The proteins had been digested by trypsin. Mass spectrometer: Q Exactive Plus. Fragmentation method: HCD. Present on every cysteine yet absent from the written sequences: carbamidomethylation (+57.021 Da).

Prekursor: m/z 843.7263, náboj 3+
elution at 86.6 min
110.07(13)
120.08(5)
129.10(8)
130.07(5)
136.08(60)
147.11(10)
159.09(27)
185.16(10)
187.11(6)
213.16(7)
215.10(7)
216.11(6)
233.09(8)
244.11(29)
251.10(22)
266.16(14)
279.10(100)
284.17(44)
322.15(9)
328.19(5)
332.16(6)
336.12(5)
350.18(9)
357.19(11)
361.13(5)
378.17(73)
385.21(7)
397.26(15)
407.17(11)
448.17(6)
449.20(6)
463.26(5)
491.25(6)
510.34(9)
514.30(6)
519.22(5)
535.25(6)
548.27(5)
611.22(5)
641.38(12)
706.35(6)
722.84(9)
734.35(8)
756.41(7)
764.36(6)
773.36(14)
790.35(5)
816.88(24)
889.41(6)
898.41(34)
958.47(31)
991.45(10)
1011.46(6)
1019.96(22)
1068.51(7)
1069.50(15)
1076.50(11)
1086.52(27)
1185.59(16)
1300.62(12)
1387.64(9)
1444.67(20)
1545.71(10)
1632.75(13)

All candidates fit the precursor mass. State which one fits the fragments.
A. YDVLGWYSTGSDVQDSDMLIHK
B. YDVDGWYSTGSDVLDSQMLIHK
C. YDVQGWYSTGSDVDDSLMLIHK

YDVLGWYSTGSDVQDSDMLIHK, option A.

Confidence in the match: 99%
Assigned peaks: Imm-H = 110.07 | y1-H2O = 129.10 | Imm-Y = 136.08 | y1 = 147.11 | Imm-W = 159.09 | VL-CO internal = 185.16 | DV-CO internal = 187.11 | VL internal = 213.16 | DV internal = 215.10 | GW-CO internal = 216.11 | GW internal = 244.11 | a2 = 251.10 | y2-H2O = 266.16 | b2 = 279.10 | y2 = 284.17 | DVL internal = 328.19 | LGW internal = 357.19 | TGSD internal = 361.13 | b3 = 378.17 | DVLG internal = 385.21 | y3 = 397.26 | GWY internal = 407.17 | a4 = 463.26 | b4 = 491.25 | y4 = 510.34 | y9-NH3²⁺ = 535.25 | b5 = 548.27 | y5 = 641.38 | a6 = 706.35 | y13²⁺ = 722.84 | b6 = 734.35 | y6 = 756.41 | y14-H2O²⁺ = 764.36 | y14²⁺ = 773.36 | y15²⁺ = 816.88 | y16-H2O²⁺ = 889.41 | y16²⁺ = 898.41 | y8 = 958.47 | y17²⁺ = 991.45 | y18²⁺ = 1019.96 | y9-H2O = 1068.51 | y9-NH3 = 1069.50 | y19²⁺ = 1076.50 | y9 = 1086.52 | y10 = 1185.59 | y11 = 1300.62 | y12 = 1387.64 | y13 = 1444.67 | y14 = 1545.71 | y15 = 1632.75